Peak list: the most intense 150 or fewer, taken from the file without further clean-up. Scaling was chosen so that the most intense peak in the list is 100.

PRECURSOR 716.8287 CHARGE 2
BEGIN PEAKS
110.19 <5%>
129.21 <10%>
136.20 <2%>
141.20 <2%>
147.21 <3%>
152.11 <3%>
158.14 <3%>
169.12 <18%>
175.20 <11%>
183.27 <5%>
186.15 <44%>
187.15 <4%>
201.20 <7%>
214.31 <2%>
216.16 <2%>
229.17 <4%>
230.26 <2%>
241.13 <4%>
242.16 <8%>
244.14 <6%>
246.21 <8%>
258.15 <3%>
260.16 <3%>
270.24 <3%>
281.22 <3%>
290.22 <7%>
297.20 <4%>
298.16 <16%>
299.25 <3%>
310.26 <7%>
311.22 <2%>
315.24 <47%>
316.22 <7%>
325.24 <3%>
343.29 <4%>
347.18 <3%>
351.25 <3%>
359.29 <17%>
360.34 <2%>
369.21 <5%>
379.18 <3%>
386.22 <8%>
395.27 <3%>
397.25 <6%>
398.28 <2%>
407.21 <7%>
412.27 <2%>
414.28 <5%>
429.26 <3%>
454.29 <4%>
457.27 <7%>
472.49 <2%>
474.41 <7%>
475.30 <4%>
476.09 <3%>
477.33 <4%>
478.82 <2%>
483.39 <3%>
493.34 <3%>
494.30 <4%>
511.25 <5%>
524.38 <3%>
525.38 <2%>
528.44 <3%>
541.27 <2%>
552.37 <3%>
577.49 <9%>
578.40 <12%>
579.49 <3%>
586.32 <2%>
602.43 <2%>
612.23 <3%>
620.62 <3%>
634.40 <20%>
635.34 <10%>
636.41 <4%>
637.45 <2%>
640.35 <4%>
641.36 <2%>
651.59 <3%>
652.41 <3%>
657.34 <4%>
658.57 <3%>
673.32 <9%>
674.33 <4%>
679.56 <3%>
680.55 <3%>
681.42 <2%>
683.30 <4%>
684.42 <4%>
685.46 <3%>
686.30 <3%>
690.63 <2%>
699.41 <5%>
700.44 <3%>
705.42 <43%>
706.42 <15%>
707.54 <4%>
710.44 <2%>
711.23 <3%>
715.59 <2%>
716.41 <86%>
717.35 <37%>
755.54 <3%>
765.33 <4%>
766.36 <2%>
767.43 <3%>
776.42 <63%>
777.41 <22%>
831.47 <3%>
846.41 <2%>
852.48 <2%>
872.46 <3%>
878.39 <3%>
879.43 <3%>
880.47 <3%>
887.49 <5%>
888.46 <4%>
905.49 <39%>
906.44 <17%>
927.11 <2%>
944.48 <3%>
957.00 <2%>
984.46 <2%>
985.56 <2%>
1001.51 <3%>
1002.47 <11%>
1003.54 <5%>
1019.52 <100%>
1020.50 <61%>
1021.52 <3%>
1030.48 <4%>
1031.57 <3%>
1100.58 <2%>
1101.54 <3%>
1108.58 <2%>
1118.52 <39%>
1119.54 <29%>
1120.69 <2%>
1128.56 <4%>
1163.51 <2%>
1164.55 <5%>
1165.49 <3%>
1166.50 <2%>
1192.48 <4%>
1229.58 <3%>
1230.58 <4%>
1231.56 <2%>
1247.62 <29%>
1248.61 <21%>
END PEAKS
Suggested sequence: GQEVNEAAC(cam)DIAR 99%
PTMs: carbamidomethylation on C9; Chemical formula: C56H93N19O23S; Error: +1.1 ppm; Matched intensity: 60%; Bond coverage: 11 of 12; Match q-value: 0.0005; Protein: Betaine--homocysteine S-methyltransferase 1 (BHMT, Q93088); Neutral mass: 1431.643 Da; Termini: one end was not made by the enzyme
Annotated peaks:
- 175.20: y1
- 246.21: y2
- 359.29: y3
- 474.41: y4
- 634.40: y5
- 705.42: y6
- 776.42: y7
- 905.49: y8
- 1019.52: y9
- 1118.52: y10
- 1247.62: y11
- 186.15: b2
- 315.24: b3
- 414.28: b4
- 657.34: b6
- 229.17: y2-NH3
- 457.27: y4-NH3
- 887.49: y8-H2O
- 1001.51: y9-H2O
- 1002.47: y9-NH3
- 1100.58: y10-H2O
- 1101.54: y10-NH3
- 1229.58: y11-H2O
- 169.12: b2-NH3
- 297.20: b3-H2O
- 298.16: b3-NH3
- 397.25: b4-NH3
- 511.25: b5-NH3
- 640.35: b6-NH3
- 710.44: b7-H2O
- 386.22: a4
- 360.34: y3 13C
- 635.34: y5 13C
- 706.42: y6 13C
- 777.41: y7 13C
- 906.44: y8 13C
- 1003.54: y9-NH3 13C
- 1020.50: y9 13C
- 1119.54: y10 13C
- 1248.61: y11 13C

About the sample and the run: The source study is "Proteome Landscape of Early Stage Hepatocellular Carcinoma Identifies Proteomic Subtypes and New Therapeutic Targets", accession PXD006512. Sample: Homo sapiens. Enzyme: trypsin. Recorded with HCD fragmentation (instrument: Orbitrap Fusion). Fragment m/z values are accurate only to about 0.5.